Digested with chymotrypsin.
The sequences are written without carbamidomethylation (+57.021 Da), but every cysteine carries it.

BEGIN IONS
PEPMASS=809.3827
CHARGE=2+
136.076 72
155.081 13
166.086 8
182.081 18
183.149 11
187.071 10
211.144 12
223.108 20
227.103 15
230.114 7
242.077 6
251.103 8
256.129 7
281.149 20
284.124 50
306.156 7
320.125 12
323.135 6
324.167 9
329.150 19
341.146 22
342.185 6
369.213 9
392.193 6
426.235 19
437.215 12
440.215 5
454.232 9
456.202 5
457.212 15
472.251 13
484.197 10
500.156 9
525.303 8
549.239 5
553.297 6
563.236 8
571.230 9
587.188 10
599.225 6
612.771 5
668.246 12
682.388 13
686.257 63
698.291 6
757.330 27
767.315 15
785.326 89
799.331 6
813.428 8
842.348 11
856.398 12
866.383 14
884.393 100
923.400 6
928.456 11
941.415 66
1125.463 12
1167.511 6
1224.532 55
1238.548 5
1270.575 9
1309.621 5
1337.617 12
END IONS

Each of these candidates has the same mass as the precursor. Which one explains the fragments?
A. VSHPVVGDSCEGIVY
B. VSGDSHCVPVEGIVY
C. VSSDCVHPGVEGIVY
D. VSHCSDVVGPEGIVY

D: VSHCSDVVGPEGIVY. Match counts for b and y ions: 7 for A, 7 for B, 7 for C and 13 for D.

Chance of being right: 0.99
Matched peaks:
- 182.081: y1
- 281.149: y2
- 324.167: b3
- 484.197: b4
- 571.230: b5
- 686.257: b6
- 785.326: b7
- 884.393: b8
- 941.415: b9
- 1167.511: b11
- 1224.532: b12
- 612.771: b12²⁺
- 1337.617: b13
- 306.156: b3-H2O
- 668.246: b6-H2O
- 767.315: b7-H2O
- 866.383: b8-H2O
- 923.400: b9-H2O
- 456.202: a4
- 757.330: a7
- 856.398: a8
- 1309.621: a13
- 155.081: int GP
- 187.071: int EG
- 227.103: int PE
- 284.124: int GPE
- 341.146: int GPEG
- 500.156: int HCSD
- 136.076: imm. Y